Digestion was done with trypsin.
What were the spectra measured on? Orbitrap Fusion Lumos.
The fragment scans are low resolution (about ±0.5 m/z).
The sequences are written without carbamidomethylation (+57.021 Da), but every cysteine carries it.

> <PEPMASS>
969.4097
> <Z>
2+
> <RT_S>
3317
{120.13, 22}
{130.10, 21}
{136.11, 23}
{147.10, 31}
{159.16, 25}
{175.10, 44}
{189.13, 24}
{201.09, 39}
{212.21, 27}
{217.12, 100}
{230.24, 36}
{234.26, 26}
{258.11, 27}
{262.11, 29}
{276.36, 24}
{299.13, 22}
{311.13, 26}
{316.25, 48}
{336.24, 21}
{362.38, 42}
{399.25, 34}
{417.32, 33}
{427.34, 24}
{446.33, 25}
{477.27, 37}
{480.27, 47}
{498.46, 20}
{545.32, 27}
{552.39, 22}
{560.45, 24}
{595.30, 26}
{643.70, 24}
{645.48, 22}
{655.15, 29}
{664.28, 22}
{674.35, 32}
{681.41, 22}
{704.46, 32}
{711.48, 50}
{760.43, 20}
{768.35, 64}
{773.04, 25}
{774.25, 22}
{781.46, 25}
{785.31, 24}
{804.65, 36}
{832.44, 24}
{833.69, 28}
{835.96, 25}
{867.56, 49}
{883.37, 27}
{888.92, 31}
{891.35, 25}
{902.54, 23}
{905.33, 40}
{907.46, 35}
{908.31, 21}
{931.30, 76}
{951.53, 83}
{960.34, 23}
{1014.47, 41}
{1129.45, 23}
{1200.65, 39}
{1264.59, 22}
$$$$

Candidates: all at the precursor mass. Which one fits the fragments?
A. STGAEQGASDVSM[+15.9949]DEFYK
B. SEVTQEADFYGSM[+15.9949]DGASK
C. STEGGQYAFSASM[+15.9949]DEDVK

SEVTQEADFYGSM[+15.9949]DGASK (B). Matched b and y fragment ions: 3 for A, 13 for B and 3 for C.

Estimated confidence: 0.99
Annotated peaks:
mz,ion
120.13,immonium F
130.10,y1-NH3
136.11,immonium Y
147.10,y1
189.13,a2
217.12,b2
234.26,y2
316.25,b3
362.38,y4
399.25,b4-H2O
417.32,b4
477.27,y5
545.32,b5
674.35,b6
711.48,y7
768.35,y8
832.44,a8
931.30,y9
960.34,p-H2O^2
1264.59,y12